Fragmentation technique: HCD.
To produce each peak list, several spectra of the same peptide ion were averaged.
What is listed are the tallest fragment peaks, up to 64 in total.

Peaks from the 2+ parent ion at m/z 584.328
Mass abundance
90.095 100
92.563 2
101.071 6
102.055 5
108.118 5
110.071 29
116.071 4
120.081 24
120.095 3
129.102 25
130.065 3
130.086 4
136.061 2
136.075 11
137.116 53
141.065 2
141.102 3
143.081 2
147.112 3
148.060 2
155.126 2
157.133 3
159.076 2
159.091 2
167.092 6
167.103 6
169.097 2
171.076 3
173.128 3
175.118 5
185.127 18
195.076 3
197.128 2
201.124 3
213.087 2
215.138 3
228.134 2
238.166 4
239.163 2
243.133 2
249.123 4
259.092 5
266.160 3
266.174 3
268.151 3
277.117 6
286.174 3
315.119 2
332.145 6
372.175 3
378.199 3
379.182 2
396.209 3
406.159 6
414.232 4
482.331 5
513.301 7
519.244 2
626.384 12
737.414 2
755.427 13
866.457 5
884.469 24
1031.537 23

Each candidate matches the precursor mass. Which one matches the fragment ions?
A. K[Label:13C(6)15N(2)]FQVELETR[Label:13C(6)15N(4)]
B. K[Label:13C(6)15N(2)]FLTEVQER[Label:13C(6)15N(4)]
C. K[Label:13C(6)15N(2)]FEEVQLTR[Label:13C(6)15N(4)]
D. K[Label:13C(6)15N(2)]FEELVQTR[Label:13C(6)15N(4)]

The answer is K[Label:13C(6)15N(2)]FEELVQTR[Label:13C(6)15N(4)], option D.

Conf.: 0.99
Interpreted peaks: 101.071 imm Q; 102.055 imm E; 120.081 imm F; 185.127 y1; 266.174 b2-H2O; 286.174 y2; 372.175 internal-EEL; 406.159 internal-FEE; 414.232 y3; 513.301 y4; 519.244 internal-FEEL; 626.384 y5; 755.427 y6; 866.457 y7-H2O; 884.469 y7; 1031.537 y8